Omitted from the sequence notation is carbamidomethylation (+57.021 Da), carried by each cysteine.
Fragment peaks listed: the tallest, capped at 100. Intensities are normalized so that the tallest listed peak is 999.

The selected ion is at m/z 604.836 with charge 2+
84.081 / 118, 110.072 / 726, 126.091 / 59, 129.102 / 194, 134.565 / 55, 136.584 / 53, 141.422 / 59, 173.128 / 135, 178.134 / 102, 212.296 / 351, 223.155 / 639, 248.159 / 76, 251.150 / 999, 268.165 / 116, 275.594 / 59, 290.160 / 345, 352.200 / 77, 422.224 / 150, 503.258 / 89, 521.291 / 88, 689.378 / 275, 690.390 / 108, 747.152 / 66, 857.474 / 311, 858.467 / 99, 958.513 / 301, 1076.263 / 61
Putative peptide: HLTPAPAVSSTK
ID confidence: high
Theoretical neutral mass: 1207.6561 Da | Bond coverage: 6 of 11 | Taxon: Homo sapiens
Matched peaks: y2 = 248.159, y4 = 422.224, y5 = 521.291, y7 = 689.378, y9 = 857.474, y10 = 958.513, b2 = 251.150, b3 = 352.200, y1-H2O = 129.102, a2 = 223.155, internal PAV = 268.165, immonium K-NH3 = 84.081, immonium H = 110.072

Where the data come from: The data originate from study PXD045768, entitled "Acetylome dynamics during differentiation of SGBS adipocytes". Organism(s): Homo sapiens. Recorded for this sample: strain: SGBS; material: differentiating adipocytes (cells); treatment: adipogenic differentiation; extract: acetyl-lysine immunoaffinity enriched peptides. The peptides result from digestion with trypsin. Measured on Q Exactive HF.